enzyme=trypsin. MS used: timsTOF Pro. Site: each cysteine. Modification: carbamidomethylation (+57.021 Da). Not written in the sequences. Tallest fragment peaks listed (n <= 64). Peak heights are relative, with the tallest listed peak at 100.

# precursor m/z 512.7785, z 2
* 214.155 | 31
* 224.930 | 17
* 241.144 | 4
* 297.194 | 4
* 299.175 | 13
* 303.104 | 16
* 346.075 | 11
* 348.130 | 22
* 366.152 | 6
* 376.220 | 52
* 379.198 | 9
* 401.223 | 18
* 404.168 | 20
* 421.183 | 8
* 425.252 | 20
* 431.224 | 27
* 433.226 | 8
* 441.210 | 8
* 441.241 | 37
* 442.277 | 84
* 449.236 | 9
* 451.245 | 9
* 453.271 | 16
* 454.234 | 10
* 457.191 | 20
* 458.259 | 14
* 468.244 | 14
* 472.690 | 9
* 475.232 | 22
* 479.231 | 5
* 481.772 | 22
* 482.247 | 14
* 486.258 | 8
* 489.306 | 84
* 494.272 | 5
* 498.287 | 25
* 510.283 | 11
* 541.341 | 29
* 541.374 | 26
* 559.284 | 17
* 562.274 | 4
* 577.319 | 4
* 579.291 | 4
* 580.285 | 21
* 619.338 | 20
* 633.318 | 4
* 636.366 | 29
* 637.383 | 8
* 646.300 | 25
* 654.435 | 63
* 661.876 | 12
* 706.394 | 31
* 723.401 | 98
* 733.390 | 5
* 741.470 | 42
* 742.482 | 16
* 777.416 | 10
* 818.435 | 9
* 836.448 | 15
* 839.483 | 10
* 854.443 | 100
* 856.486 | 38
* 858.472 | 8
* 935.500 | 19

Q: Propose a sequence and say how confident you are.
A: AVMSFLTQK
P(correct): 0.99

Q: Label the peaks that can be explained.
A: 376.22 y(3), 449.24 internal SFLT, 479.23 internal MSFL, 489.31 y(4), 619.34 y(5)-NH3, 636.37 y(5), 723.40 y(6), 836.45 y(7)-H2O, 854.44 y(7), 935.50 y(8)-H2O

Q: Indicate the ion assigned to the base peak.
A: The peak at m/z 854.443 is assigned to y(7), which represents the last 7 residues (MSFLTQK), charge 1+.

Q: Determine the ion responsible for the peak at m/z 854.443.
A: You are looking at y(7) at m/z 854.443, which corresponds to the last 7 residues (MSFLTQK), charge 1+.

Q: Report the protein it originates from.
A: Uncharacterized protein (AOC3, A0AC11CCC4), residues 70 to 78 (other genes whose proteins hold it: 1).

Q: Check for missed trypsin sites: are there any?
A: None.